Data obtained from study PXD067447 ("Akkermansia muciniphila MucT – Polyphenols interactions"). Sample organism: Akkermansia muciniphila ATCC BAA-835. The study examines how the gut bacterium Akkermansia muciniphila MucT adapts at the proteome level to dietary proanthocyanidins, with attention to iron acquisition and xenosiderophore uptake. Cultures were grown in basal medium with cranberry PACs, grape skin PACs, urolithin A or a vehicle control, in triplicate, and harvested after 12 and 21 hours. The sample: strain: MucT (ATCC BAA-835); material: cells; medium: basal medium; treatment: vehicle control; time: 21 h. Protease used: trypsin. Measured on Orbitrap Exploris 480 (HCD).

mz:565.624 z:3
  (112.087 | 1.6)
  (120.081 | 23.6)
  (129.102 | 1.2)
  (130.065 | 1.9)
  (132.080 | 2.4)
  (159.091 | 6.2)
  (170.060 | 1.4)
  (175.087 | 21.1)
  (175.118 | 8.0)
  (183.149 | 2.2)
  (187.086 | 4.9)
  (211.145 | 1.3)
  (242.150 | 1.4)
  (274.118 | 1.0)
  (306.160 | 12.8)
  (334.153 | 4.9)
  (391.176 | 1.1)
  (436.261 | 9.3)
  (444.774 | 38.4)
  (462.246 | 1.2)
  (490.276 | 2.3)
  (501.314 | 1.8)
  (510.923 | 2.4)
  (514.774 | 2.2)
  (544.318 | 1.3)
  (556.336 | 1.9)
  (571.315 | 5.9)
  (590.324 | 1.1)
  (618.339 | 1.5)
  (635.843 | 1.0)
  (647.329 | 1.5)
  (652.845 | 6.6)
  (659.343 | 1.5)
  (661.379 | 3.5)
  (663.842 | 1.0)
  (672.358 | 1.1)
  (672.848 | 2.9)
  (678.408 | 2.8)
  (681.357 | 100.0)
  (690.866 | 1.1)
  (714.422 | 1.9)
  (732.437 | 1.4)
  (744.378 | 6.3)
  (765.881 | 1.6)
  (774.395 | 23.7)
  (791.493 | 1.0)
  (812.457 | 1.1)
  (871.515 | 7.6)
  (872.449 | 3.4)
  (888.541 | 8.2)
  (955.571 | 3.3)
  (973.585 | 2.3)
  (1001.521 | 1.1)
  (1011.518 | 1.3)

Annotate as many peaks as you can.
{"175.118": "y1", "462.246": "y3", "647.329": "y5", "744.378": "y6", "514.774": "y8^2", "571.315": "y9^2", "652.845": "y10^2", "681.357": "y11^2", "774.395": "y12^2", "334.153": "b2", "391.176": "b3", "1011.518": "y8-NH3", "672.358": "y11-H2O^2", "672.848": "y11-NH3^2", "765.881": "y12-NH3^2", "306.160": "a2", "490.276": "internal-GYLR", "112.087": "immonium R-NH3", "120.081": "immonium F", "159.091": "immonium W"}

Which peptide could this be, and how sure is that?
FWGYLRQPGQTWR - confident, 99%
Likely co-fragmented peptide: AGIPLSIFRR, charge 2, m/z 565.35; its peaks: b3 242.150, y5 678.408, y6 791.493, y7 888.541, b9 955.571